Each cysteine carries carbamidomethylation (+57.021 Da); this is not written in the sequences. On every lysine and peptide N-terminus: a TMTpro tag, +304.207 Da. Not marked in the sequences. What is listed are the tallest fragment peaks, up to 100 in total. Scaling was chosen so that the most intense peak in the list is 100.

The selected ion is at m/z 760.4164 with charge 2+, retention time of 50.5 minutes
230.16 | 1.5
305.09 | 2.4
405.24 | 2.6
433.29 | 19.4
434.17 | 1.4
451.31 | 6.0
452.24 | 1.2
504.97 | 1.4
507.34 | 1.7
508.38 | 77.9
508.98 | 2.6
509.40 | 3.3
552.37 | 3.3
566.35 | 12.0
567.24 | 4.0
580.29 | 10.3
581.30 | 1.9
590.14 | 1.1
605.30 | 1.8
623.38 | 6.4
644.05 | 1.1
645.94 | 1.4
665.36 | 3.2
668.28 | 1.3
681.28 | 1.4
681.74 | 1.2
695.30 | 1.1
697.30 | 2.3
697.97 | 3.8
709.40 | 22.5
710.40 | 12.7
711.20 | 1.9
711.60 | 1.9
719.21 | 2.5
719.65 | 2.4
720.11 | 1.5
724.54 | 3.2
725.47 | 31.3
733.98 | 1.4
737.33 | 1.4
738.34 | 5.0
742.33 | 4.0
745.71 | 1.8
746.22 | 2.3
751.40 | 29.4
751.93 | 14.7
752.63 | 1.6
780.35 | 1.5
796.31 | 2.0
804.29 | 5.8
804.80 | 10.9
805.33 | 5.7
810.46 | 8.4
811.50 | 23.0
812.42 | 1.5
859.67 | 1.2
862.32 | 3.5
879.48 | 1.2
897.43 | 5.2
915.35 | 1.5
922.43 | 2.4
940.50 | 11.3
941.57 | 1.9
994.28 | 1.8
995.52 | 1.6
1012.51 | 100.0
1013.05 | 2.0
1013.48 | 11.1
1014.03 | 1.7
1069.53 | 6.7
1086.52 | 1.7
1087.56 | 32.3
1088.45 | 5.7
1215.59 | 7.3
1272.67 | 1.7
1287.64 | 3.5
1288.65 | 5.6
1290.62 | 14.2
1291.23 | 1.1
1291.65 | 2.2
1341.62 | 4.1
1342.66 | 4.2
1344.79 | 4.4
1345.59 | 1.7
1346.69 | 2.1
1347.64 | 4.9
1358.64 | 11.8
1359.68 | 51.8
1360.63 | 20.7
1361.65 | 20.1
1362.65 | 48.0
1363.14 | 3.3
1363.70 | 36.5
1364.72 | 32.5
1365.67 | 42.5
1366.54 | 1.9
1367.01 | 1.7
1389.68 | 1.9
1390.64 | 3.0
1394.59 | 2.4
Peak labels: a1+ = 405.24 | b1+ = 433.29 | b1+ M+1 = 434.17 | y1+ = 451.31 | y1+ M+1 = 452.24 | y2+ = 508.38 | a2+ = 552.37 | b2+ = 580.29 | b2+ M+1 = 581.30 | y3+ = 623.38 | b3+ = 709.40 | y4+ = 710.40 | parent-H2O++ = 751.40 | b4+ = 810.46 | y5+ = 811.50 | y5+ M+1 = 812.42 | b5+ = 897.43 | y6-H2O+ = 922.43 | y6+ = 940.50 | y6+ M+1 = 941.57 | b6+ = 1012.51 | y7+ = 1087.56 | y7+ M+1 = 1088.45
Hits:
  QFETSDGK: 99%
Theoretical neutral mass: 1518.8175 Da
Mass error: +0.5 ppm
Share of listed intensity explained: 43%
Protein: ATP synthase subunit alpha (atpA, A0ABY3WLA3)

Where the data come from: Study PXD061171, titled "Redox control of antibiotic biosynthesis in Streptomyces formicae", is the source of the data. Taxon: Streptomyces formicae. Experimental condition: material: whole-cell biomass; medium: SFM agar; time: 5 days growth. The digestion used trypsin. Spectra were acquired by CID fragmentation; the instrument was Orbitrap Eclipse. Fragment tolerance: 0.5 m/z.